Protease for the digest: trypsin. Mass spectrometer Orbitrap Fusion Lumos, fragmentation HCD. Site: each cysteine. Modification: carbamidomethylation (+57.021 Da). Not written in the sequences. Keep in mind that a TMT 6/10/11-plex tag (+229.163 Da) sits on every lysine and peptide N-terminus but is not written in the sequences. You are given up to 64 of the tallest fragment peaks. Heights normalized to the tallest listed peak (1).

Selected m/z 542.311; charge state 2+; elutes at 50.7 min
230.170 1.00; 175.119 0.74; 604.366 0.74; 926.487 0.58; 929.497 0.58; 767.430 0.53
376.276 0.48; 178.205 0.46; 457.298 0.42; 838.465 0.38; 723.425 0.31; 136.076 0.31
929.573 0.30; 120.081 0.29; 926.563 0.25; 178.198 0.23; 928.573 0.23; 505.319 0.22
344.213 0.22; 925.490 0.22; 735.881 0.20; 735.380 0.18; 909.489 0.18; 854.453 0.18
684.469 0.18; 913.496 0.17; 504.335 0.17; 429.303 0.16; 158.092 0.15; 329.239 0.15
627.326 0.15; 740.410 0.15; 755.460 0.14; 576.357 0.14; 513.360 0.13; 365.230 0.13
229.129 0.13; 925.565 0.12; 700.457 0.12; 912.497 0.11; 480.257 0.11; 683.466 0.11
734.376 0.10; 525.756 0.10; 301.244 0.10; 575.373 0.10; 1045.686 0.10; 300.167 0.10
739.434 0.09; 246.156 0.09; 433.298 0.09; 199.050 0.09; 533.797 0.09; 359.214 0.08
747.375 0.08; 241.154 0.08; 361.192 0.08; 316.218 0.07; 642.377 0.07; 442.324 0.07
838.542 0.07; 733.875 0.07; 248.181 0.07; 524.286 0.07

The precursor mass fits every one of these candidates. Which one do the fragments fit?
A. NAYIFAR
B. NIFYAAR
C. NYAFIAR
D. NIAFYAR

B
Matching b and y ions: 6 for A, 10 for B, 6 for C and 8 for D.

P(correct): 0.99
Peak identities: immonium F (120.08), immonium Y (136.08), y1-NH3 (158.09), y1 (175.12), y2-NH3 (229.13), whole tag (230.17), y2 (246.16), y3-NH3 (300.17), a1 (316.22), b1 (344.21), a2 (429.30), b2 (457.30), y4 (480.26), precursor-NH3++ (533.80), b3 (604.37), y5 (627.33), a4 (739.43), y6 (740.41), b4 (767.43), b5 (838.47)